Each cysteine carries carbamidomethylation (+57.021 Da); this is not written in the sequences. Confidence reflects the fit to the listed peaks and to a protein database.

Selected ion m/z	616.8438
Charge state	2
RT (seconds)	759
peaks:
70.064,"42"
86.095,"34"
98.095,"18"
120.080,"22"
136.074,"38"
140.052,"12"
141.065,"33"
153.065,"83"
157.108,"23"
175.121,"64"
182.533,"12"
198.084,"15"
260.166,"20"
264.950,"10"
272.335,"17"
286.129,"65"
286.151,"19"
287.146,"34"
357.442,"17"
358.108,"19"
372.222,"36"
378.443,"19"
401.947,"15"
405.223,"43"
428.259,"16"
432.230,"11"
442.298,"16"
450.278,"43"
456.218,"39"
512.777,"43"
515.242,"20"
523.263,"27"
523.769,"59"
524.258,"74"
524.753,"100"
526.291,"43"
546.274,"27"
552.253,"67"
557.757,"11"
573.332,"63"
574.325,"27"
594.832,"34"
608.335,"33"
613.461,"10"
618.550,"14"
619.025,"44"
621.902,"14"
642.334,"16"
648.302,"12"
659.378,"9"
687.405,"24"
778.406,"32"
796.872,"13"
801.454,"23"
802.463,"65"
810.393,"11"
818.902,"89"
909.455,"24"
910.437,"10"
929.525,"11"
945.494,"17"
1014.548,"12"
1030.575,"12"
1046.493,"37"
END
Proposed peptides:
1. FRQNLQGTLR: almost certain, 99%
Chemical formula: C53H89N19O15
Calculated mass: 1231.6786 Da
Precursor error: -4.5 ppm
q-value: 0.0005
Protein's organism: Equus caballus
Order not shown by the fragments: F1-R2, Q6-T8
Peak identities: 175.12 (y1), 574.33 (y5), 687.41 (y6), 801.45 (y7), 929.53 (y8), 432.23 (b3), 546.27 (b4), 945.49 (b8), 157.11 (y1-H2O), 372.22 (y3-NH3), 428.26 (y4-H2O), 287.15 (b2-NH3), 642.33 (b5-NH3), 608.34 (precursor-NH3²⁺), 86.10 (Imm-L/I), 120.08 (Imm-F)

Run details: The sample was sourced from Equus caballus. Sample conditions: material: spermatozoa; method: reversed-phase UHPLC, positive ESI, Q-TOF, auto MS/MS, label-free. Peptides were produced with trypsin as the protease. Ion dissociation was performed by CID.